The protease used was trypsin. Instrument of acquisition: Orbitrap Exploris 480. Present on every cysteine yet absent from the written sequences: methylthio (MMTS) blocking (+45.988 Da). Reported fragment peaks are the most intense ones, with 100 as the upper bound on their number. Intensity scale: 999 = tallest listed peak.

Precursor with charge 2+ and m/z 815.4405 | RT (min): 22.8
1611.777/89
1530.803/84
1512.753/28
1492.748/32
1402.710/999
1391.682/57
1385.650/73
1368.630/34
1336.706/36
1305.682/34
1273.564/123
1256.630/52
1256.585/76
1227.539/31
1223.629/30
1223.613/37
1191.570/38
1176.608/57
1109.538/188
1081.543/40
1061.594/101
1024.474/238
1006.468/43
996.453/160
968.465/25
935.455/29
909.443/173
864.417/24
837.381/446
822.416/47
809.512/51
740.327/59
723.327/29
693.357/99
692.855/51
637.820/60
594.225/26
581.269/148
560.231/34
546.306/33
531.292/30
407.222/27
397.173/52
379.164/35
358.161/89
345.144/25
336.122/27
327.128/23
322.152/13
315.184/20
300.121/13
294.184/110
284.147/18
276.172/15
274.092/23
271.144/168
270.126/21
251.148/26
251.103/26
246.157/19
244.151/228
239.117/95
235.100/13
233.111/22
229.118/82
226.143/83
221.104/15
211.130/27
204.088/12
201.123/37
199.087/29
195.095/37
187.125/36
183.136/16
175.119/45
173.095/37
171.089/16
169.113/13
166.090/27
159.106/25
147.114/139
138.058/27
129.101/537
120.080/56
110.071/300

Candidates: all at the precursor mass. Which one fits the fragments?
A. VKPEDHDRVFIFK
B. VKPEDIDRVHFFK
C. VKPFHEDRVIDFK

A: VKPEDHDRVFIFK.

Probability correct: 0.99
Assignments:
1402.710: y11
129.101: y1-H2O
110.071: immonium H
147.114: y1
294.184: y2
1061.594: y8
693.357: y11-NH3++
1530.803: y12
1176.608: y9
120.080: immonium F
692.855: y11-H2O++
809.512: y6
1223.613: b10
1336.706: b11
1305.682: y10
531.292: y8++
276.172: y2-H2O